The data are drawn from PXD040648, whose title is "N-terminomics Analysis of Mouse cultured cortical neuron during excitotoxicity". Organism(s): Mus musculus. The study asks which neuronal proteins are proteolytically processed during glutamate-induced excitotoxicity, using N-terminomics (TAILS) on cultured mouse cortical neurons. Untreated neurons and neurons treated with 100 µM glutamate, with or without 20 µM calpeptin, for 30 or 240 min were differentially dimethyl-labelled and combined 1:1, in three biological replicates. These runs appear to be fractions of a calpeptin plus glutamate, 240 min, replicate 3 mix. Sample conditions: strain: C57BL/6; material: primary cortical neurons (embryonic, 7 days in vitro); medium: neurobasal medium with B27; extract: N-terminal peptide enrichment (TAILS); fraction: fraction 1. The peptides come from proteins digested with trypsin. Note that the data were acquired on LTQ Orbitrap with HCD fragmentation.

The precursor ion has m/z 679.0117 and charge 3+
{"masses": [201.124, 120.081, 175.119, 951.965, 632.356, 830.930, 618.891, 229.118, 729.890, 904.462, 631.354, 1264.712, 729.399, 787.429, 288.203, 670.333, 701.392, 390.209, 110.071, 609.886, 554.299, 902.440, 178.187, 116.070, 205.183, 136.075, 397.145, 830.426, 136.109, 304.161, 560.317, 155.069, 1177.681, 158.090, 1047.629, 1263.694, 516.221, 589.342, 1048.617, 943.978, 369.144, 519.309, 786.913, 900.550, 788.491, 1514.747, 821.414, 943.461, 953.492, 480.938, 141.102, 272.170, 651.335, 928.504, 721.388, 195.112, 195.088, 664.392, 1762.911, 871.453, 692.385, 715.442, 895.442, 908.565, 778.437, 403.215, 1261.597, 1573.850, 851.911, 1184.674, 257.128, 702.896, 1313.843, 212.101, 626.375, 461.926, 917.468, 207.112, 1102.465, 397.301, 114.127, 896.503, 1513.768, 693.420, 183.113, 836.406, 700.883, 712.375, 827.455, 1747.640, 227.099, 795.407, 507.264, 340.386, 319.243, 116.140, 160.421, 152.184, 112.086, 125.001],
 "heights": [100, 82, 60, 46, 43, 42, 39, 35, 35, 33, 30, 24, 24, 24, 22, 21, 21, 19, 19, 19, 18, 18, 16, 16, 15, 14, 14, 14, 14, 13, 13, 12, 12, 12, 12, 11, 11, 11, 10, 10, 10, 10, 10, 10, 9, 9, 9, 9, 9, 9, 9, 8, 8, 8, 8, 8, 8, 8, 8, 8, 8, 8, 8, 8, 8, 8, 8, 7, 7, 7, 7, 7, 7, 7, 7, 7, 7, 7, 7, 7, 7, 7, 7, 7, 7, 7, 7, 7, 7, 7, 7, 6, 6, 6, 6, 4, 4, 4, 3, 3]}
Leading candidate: DLFSDGHSEFLK(me2)AASNLR
Confidence: strong
Monoisotopic mass: 2034.0171 Da
Precursor mass error: -1.9 ppm
Protein match: Protein disulfide-isomerase A3 (Pdia3, P27773)
Protein's organism: Mus musculus
Order not fixed by the main ion series: D1-L2, S8-E9, L11-K12, A14-N16
Peaks accounted for: 110.071 -> imm. H; 112.086 -> imm. R-NH3; 120.081 -> imm. F; 158.090 -> y1-NH3; 175.119 -> y1; 201.124 -> a2; 229.118 -> b2; 288.203 -> y2; 397.145 -> internal SDGH; 560.317 -> y5; 631.354 -> y6; 632.356 -> y11²⁺; 700.883 -> y12²⁺; 729.399 -> y13²⁺; 786.913 -> y14²⁺; 821.414 -> y15-H2O²⁺; 830.426 -> y15²⁺; 895.442 -> y16-NH3²⁺; 900.550 -> y8; 1047.629 -> y9; 1263.694 -> y11